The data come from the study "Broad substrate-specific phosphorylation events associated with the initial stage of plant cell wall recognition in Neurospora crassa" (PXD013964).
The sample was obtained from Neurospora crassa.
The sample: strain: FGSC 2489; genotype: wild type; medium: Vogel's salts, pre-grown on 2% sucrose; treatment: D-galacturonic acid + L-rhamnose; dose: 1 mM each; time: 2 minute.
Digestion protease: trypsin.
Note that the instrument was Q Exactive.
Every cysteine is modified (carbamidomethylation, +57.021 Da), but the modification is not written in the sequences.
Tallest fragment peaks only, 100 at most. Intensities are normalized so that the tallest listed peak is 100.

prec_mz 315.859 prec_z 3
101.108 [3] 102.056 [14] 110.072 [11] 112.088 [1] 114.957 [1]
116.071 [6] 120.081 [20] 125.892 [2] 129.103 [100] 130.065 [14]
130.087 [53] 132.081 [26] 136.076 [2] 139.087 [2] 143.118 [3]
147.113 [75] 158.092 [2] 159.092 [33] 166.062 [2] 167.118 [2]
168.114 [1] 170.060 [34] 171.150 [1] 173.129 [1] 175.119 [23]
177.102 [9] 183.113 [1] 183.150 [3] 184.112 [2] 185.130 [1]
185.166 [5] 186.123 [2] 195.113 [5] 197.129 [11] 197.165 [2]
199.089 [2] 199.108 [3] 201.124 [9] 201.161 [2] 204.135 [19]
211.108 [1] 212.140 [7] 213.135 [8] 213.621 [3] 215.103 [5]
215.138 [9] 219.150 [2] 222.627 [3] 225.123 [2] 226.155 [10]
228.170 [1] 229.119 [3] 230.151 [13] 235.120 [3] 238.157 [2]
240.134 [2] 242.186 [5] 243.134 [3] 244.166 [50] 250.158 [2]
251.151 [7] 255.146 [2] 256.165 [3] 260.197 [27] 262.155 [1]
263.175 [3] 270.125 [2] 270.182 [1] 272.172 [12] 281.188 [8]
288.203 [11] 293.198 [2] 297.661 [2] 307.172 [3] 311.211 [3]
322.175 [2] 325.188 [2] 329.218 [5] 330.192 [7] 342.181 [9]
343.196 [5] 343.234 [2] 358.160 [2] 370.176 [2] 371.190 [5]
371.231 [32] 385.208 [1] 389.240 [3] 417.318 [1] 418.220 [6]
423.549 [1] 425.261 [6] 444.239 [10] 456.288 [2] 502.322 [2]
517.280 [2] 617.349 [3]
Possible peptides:
* TKVDLELK: confident
Modifications: none
Molecular formula: C42H76N10O14
Calculated mass: 944.5542 Da
Intensity explained: 44%
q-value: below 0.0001
Source protein: ATP synthase subunit d, mitochondrial (atp7, Q7SI16)
Location: 108-115
Protein's organism: Neurospora crassa
Neutral mass: 944.555 Da
Fragment ions:
  101.108 K immonium
  102.056 E immonium
  129.103 y1-H2O+
  130.087 y1-NH3+
  147.113 y1+
  212.140 b2-H2O+
  213.621 b4-H2O++
  222.627 b4++
  230.151 b2+
  242.186 y2-H2O+
  260.197 y2+
  311.211 b3-H2O+
  329.218 b3+
  343.196 internal KVD
  358.160 internal DLE
  371.231 y3-H2O+
  389.240 y3+
  444.239 b4+
  502.322 y4+
  617.349 y5+